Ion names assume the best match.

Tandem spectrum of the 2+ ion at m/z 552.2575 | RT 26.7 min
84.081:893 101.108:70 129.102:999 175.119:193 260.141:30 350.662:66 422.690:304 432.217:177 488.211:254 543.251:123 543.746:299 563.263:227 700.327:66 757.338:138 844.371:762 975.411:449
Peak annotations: immonium K-NH3 84.081; a1 101.108; y1 175.119; b2 260.141; y6++ 350.662; y8++ 422.690; y4 432.217; y9++ 488.211; parent-H2O++ 543.251; parent-NH3++ 543.746; y5 563.263; y6 700.327; y7 757.338; y8 844.371; y9 975.411
Peptide call: KMSGHMGAER 0.99
Modified residues: none
Formula: C43H74N16O14S2
Calculated mass: 1102.5012 Da
Precursor error: -0.7 ppm
Matched intensity: 80%
Bond coverage: 7 of 9
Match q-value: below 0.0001
Protein match: Large ribosomal subunit protein uL3 (rplC, Q88QN5)
Species: Pseudomonas putida

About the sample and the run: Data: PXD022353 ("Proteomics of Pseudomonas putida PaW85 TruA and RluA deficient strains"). The sample originates from Pseudomonas putida KT2440. Sample conditions: strain: PaW85 (KT2440 isogenic); material: whole cells; genotype: truA deletion; medium: M9 glucose + casamino acids; time: mid-log phase. The enzyme used for digestion was trypsin. Note that the instrument was LTQ Orbitrap XL.